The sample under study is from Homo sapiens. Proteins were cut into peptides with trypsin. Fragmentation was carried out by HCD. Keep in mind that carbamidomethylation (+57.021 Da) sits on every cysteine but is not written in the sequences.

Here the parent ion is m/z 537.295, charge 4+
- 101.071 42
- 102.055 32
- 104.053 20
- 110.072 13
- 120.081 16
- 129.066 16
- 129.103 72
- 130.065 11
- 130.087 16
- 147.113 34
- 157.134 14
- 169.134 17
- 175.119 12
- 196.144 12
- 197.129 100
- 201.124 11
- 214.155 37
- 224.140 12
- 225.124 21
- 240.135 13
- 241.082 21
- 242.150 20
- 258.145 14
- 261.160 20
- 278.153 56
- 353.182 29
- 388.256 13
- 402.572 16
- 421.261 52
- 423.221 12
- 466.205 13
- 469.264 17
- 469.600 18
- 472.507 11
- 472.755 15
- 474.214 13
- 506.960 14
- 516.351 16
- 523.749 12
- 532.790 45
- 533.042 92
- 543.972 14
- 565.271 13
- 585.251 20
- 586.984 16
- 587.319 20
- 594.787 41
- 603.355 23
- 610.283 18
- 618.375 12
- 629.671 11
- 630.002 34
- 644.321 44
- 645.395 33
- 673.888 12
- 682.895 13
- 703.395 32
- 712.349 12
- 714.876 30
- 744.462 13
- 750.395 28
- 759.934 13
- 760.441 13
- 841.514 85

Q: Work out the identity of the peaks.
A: 197.129 internal VP | 533.042 prec-NH3^4 | 841.514 y7 | 129.103 y1-H2O | 421.261 y7^2 | 532.790 prec-H2O^4 | 644.321 b11-H2O^2 | 101.071 a1 | 594.787 b10-H2O^2 | 214.155 a2 | 147.113 y1 | 645.395 y5 | 703.395 y12^2 | 102.055 E immonium | 353.182 b3-NH3 | 603.355 y10^2 | 225.124 b2-NH3 | 242.150 b2 | 610.283 b5-H2O | 469.600 y12^3 isotope | 169.134 internal VP-CO | 469.264 y12^3 | 130.087 y1-NH3 | 516.351 y4 | 402.572 y10^3 | 506.960 y13^3 | 258.145 y2-NH3 | 760.441 y13^2 isotope | 110.072 H immonium | 388.256 y3 | 466.205 internal AEHQ | 744.462 y6 | 759.934 y13^2 | 224.140 b2-H2O

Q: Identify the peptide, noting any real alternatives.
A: QLQEELAEHQVPVEKLQK
How sure: 0.99

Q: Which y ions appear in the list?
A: y1, y3, y4, y5, y6, y7, y10, y12 and y13.

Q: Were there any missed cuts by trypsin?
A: It contains 1, located after K15.

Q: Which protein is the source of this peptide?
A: Microtubule-actin cross-linking factor 1, isoforms 1/2/3/4/5 (MACF1, Q9UPN3), residues 4046 to 4063.

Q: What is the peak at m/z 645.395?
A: m/z 645.395 is identified as y5, representing the last 5 residues (EKLQK), charge 1+.